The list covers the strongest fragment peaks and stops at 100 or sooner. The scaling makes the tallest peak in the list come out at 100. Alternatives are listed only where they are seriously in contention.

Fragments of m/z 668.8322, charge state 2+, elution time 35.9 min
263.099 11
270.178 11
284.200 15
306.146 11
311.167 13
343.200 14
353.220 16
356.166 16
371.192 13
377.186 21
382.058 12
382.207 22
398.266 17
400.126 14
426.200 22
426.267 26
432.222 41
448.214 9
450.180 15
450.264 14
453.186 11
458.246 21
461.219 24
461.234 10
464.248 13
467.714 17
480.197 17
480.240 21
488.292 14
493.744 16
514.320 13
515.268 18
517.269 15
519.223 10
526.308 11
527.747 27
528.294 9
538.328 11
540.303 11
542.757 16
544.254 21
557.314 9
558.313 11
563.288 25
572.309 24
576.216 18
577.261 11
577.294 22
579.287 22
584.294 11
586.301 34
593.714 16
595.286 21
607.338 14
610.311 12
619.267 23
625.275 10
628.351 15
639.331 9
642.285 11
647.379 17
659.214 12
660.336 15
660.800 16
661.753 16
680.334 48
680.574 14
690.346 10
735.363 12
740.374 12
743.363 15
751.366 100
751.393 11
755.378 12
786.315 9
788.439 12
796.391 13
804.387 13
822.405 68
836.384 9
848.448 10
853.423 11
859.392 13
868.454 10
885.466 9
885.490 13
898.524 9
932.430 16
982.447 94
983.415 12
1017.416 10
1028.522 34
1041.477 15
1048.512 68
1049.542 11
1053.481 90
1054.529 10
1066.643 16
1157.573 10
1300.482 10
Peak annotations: {"y(4)": 432.22, "y(5)": 579.29, "y(6)": 680.33, "y(7)": 751.37, "y(8)": 822.41, "y(9)": 982.45, "y(10)": 1053.48, "b(3)": 284.20, "b(5)": 515.27, "b(6)": 586.30, "y(8)-H2O": 804.39, "b(7)-H2O": 639.33, "b(8)-H2O": 740.37, "precursor-NH3^2": 660.34, "LIAC(+57.02) internal": 458.25}
Proposed sequence: GLIAC(+57.02)AATFAGER, confident, 99%
Mods: carbamidomethylation on C5
Calculated monoisotopic mass: 1335.6605 Da
Precursor error: -8.0 ppm
Matched intensity: 32%
Bond coverage: 7 of 12
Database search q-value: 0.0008
Species: Caulobacter vibrioides
Order not fixed by the main ion series: G1-I3, A10-R13

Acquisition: The material is from Caulobacter vibrioides NA1000. Conditions of this sample: strain: NA1000; medium: PYE. Digestion was done with trypsin. Acquired on timsTOF Pro.